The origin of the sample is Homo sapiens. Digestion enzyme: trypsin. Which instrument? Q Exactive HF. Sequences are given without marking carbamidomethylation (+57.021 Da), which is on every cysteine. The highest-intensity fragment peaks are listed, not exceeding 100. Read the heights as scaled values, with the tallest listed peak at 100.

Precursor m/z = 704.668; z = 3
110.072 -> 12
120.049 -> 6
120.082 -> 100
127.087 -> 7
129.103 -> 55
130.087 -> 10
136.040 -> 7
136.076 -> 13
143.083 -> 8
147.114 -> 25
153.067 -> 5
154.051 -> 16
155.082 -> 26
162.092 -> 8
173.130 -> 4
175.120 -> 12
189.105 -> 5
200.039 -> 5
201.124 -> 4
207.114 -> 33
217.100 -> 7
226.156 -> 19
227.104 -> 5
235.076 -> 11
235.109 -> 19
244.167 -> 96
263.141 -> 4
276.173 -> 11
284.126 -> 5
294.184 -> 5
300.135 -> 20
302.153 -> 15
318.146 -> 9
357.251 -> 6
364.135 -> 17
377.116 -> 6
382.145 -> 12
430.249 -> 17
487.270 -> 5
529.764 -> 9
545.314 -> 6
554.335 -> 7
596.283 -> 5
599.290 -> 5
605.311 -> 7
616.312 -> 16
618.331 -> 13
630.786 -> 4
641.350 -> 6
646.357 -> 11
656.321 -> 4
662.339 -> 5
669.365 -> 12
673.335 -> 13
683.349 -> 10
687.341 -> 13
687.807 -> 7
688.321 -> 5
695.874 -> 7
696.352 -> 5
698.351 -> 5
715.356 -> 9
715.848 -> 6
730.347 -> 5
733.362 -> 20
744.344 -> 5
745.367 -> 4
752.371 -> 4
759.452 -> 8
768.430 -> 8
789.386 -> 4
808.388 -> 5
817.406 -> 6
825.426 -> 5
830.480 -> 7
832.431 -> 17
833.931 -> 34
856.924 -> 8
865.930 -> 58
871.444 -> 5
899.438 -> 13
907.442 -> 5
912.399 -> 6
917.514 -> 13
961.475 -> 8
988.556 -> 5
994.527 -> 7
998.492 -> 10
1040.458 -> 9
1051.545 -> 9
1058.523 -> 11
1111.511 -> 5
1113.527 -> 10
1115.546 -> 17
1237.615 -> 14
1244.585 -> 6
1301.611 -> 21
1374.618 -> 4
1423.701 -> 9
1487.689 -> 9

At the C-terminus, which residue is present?
Residue: lysine (K).

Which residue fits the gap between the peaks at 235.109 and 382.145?
The residue mass of methionine (M) with oxidation is 147.035, which matches the gap of 147.036.

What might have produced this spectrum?
  FSM[Oxidation]PGFKGEGPEVDM[Oxidation]NLPK [99%]

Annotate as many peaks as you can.
147.114 y1 | 244.167 y2 | 357.251 y3 | 618.331 y5 | 733.362 y6 | 832.431 y7 | 961.475 y8 | 1058.523 y9 | 529.764 y9 2+ | 1115.546 y10 | 1244.585 y11 | 1301.611 y12 | 715.356 y13 2+ | 817.406 y15 2+ | 865.930 y16 2+ | 235.109 b2 | 382.145 b3 | 129.103 y1-H2O | 130.087 y1-NH3 | 226.156 y2-H2O | 554.335 y5-CH4SO | 669.365 y6-CH4SO | 768.430 y7-CH4SO | 994.527 y9-CH4SO | 1051.545 y10-CH4SO | 1237.615 y12-CH4SO | 808.388 y15-H2O 2+ | 833.931 y16-CH4SO 2+ | 856.924 y16-H2O 2+ | 217.100 b2-H2O | 318.146 b3-CH4SO | 364.135 b3-H2O | 207.114 a2 | 127.087 internal PG-CO | 155.082 internal PG | 227.104 internal PE | 235.076 internal SM[Oxidation] | 276.173 internal FK | 284.126 internal EGP | 302.153 internal PGF | 377.116 internal DM[Oxidation]N | 430.249 internal PGFK | 487.270 internal PGFKG | 616.312 internal PGFKGE | 120.082 immonium F

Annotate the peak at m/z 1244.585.
m/z 1244.585 is due to y11, that is, the last 11 residues (EGPEVDMNLPK), charge 1+.

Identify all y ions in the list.
y1, y2, y3, y5, y6, y7, y8, y9, y10, y11, y12, y13, y15 and y16.